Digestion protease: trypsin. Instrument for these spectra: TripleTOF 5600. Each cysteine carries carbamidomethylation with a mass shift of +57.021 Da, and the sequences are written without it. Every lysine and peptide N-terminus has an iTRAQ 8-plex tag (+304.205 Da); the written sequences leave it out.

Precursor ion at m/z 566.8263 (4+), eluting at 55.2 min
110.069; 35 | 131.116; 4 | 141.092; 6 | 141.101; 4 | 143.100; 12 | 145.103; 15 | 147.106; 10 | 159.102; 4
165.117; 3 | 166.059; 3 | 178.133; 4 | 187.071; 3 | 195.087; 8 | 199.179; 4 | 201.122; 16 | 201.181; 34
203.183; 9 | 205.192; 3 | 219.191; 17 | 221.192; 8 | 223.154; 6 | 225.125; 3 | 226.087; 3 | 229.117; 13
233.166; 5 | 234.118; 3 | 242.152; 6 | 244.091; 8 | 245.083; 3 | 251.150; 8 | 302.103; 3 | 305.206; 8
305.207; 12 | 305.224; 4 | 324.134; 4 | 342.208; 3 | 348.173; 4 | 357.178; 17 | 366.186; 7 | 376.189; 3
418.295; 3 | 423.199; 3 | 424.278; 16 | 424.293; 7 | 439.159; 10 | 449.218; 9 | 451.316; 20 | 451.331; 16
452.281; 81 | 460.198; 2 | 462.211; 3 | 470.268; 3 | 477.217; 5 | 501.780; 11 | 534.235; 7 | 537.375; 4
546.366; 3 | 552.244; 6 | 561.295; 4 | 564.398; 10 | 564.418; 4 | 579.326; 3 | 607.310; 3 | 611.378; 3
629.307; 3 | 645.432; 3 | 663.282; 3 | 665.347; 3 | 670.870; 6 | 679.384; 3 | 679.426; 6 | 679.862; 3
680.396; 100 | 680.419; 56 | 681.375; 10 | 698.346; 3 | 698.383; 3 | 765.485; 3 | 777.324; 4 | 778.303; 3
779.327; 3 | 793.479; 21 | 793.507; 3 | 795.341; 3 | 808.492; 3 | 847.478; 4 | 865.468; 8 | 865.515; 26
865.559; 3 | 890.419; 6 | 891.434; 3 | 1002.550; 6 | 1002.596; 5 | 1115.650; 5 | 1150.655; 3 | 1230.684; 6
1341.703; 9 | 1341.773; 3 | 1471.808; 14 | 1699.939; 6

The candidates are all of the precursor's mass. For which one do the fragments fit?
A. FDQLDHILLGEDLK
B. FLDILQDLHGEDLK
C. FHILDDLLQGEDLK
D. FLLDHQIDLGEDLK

Answer: B
Matched b and y ions per candidate: 4 for A, 13 for B, 4 for C and 7 for D.

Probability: 0.99
Ions assigned: [(451.32, "y1"), (564.40, "y2"), (679.43, "y3"), (1002.55, "y6"), (501.78, "y6(2+)"), (1115.65, "y7"), (1230.68, "y8"), (679.86, "y9(2+)"), (1471.81, "y10"), (1699.94, "y12"), (452.28, "b1"), (680.40, "b3"), (793.48, "b4"), (847.48, "y5-H2O"), (607.31, "y8-NH3(2+)"), (1341.70, "y9-NH3"), (670.87, "y9-H2O(2+)"), (424.29, "a1"), (537.38, "a2"), (765.49, "a4"), (357.18, "internal-LQD"), (423.20, "internal-DLHG"), (439.16, "internal-HGED"), (110.07, "Imm-H")]